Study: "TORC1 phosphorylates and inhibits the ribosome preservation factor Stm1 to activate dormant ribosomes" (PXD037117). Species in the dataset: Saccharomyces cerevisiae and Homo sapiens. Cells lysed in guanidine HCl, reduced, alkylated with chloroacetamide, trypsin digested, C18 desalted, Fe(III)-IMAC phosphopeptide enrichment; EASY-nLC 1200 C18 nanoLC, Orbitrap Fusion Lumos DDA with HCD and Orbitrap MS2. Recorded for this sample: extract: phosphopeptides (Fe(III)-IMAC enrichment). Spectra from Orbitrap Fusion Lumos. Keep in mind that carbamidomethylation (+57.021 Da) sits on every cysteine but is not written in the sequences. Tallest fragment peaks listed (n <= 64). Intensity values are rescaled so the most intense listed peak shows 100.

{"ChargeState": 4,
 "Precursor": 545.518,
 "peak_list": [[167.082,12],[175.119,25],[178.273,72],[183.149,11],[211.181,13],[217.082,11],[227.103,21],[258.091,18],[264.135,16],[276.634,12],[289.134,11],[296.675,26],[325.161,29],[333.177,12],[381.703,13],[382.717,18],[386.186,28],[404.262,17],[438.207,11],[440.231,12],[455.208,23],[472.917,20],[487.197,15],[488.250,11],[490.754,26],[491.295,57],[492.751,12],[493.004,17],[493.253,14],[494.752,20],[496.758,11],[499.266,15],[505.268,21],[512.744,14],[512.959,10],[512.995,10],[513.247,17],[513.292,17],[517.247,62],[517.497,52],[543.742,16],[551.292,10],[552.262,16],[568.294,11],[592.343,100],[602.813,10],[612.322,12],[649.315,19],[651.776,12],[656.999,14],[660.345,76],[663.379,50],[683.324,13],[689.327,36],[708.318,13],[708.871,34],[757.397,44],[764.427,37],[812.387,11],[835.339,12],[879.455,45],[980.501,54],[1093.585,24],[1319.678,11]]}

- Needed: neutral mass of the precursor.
  2178.043 Da. Working: subtract the proton mass 1.00728 from the m/z, then multiply by 4.

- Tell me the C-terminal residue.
  R (arginine).

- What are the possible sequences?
  IPCKS[Phospho]PPPELTDTATSTKR (secure)

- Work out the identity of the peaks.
  y1 175.119, y3 404.262, y4 491.295, y5 592.343, y5²⁺ 296.675, y6 663.379, y7 764.427, y7²⁺ 382.717, y8 879.455, y8²⁺ 440.231, y9 980.501, y9²⁺ 490.754, y10 1093.585, y12 1319.678, y12²⁺ 660.345, y13²⁺ 708.871, y13³⁺ 472.917, y14²⁺ 757.397, y14³⁺ 505.268, y18³⁺ 689.327, y18⁴⁺ 517.247, b4 499.266, b9²⁺ 543.742, b12²⁺ 708.318, y11-H2O²⁺ 602.813, b5-H3PO4 568.294, b6-H3PO4²⁺ 333.177, b7-H3PO4²⁺ 381.703, b9-H3PO4²⁺ 494.752, b10-H3PO4²⁺ 551.292, a2 183.149, int TD 217.082, int PE 227.103, int PC 258.091, int CK 289.134, int PCK 386.186, y18⁴⁺ M+1 517.497